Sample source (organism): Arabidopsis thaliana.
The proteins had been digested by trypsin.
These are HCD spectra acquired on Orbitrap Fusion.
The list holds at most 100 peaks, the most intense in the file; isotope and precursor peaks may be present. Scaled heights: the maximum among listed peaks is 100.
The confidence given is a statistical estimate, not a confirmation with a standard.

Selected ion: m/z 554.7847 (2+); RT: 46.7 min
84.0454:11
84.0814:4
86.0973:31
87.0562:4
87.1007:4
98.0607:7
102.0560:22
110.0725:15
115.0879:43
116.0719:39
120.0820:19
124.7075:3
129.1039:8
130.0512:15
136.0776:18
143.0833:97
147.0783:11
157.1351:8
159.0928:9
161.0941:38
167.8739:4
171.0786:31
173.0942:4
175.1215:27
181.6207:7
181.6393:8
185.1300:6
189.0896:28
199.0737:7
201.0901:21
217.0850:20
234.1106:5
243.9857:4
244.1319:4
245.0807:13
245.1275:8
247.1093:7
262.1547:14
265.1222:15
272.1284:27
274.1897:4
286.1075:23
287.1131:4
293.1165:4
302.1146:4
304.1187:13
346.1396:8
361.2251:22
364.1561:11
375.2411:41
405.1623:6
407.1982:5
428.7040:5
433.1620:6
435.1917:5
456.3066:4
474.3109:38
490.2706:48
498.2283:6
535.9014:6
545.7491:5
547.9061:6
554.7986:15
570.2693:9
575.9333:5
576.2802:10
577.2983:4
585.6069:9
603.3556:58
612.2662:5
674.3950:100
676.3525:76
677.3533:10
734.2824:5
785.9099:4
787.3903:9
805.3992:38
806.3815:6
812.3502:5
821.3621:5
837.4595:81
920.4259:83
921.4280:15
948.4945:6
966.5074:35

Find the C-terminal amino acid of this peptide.
Arginine, R.

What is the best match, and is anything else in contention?
1) AAEYAEISVR (confidence 99%)

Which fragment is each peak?
  84.0454 imm E-H2O
  86.0973 imm L/I
  87.1007 imm L/I M+1
  102.0560 imm E
  115.0879 a2
  136.0776 imm Y
  143.0833 b2
  173.0942 AE-CO internal
  175.1215 y1
  201.0901 AE internal
  244.1319 a3
  265.1222 EY-CO internal
  272.1284 b3
  274.1897 y2
  293.1165 EY internal
  361.2251 y3
  364.1561 AEY internal
  407.1982 a4
  435.1917 b4
  474.3109 y4
  603.3556 y5
  674.3950 y6
  837.4595 y7
  948.4945 y8-H2O
  966.5074 y8

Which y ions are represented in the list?
y1, y2, y3, y4, y5, y6, y7 and y8.

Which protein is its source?
DnaJ protein ERDJ2B (ERDJ2B, F4JIN3), residues 252 to 261; the same sequence is also encoded elsewhere (other genes: 1).